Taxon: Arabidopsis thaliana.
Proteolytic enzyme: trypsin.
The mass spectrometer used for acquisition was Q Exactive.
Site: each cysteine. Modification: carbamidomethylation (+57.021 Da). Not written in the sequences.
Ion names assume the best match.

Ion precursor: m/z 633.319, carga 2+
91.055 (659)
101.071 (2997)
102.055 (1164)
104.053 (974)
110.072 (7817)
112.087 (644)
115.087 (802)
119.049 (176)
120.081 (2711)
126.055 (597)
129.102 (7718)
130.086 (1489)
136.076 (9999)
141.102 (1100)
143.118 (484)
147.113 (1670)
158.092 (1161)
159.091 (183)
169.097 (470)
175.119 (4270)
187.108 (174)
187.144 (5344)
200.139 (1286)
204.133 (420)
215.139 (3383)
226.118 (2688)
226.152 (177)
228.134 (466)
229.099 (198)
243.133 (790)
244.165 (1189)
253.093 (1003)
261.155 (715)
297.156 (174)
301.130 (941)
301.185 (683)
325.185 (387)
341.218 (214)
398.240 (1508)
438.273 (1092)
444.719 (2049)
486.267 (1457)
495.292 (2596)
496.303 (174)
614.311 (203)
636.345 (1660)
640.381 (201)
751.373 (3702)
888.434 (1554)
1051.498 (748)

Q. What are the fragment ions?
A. 110.072 [imm. H] | 112.087 [imm. R-NH3] | 136.076 [imm. Y] | 158.092 [y1-NH3] | 175.119 [y1] | 187.144 [a2] | 200.139 [int(LN-CO)] | 215.139 [b2] | 228.134 [int(LN)] | 253.093 [int(HD)] | 301.130 [int(YH)] | 444.719 [y7 2+] | 636.345 [y5] | 751.373 [y6] | 888.434 [y7] | 1051.498 [y8]

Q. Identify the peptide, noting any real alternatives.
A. TLYHDLNAYR - very strong, 99%

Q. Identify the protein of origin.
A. Serine/threonine-protein kinase BSK4 (BSK4, F4HU55), residues 174 to 183 (shared; other genes: 5).

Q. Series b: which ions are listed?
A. b2.